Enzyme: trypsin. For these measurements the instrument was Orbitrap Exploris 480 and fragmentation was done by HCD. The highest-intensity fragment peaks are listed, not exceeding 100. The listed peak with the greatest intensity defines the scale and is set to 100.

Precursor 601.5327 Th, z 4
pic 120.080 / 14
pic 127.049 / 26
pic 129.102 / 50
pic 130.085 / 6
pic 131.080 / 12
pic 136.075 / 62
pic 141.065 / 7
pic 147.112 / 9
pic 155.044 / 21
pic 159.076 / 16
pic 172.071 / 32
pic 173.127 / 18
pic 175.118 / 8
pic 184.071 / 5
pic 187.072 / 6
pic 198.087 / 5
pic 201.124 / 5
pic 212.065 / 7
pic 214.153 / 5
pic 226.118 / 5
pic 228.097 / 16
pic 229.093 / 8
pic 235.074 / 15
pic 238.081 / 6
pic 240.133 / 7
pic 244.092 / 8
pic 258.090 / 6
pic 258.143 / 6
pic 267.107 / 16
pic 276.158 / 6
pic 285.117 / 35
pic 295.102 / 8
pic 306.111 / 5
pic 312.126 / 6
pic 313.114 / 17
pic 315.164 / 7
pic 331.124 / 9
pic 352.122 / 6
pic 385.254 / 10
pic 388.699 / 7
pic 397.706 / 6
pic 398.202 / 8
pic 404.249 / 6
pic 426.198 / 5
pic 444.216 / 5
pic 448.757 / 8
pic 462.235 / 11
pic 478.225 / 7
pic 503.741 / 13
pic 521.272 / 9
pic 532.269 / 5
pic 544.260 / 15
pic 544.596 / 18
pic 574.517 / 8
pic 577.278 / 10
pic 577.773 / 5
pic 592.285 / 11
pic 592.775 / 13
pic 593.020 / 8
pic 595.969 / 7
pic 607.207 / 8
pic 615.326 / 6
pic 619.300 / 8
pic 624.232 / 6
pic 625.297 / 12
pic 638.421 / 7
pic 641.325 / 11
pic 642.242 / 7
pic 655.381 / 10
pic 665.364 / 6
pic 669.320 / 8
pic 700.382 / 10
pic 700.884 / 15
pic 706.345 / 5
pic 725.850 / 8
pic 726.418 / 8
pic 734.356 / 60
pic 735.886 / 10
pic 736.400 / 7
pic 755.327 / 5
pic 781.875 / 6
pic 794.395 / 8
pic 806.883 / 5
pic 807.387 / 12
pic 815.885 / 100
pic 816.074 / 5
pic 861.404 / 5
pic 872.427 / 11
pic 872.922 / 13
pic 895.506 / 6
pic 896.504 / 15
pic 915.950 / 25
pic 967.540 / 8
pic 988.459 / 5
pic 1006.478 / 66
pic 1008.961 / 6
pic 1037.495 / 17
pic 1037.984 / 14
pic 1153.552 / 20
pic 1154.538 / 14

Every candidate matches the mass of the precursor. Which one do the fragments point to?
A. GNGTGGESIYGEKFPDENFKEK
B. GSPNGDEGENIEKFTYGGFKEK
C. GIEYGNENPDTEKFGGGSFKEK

A
b and y ions matched to peaks: 19 for A, 4 for B and 3 for C.

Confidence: 99%
Ion assignments:
147.112  y1
276.158  y2
404.249  y3
665.364  y5
794.395  y6
397.706  y6++
1006.478  y8
503.741  y8++
1153.552  y9
577.278  y9++
641.325  y10++
734.356  y12++
815.885  y13++
544.260  y13+++
872.427  y14++
915.950  y15++
1037.495  y18++
172.071  b2
229.093  b3
129.102  y1-H2O
130.085  y1-NH3
258.143  y2-H2O
388.699  y6-H2O++
988.459  y8-H2O
725.850  y12-NH3++
806.883  y13-H2O++
807.387  y13-NH3++
155.044  b2-NH3
212.065  b3-NH3
312.126  b4-H2O
313.114  b4-NH3
642.242  b8-H2O
755.327  b9-H2O
131.080  int. GT-CO
141.065  int. GT-H2O
159.076  int. GT
173.127  int. SI-CO
187.072  int. GE
201.124  int. SI
244.092  int. EN
315.164  int. GEK
331.124  int. GGES
462.235  int. GEKF
478.225  int. YGEK
120.080  immonium F
136.075  immonium Y
544.596  y13+++ isotope
872.922  y14++ isotope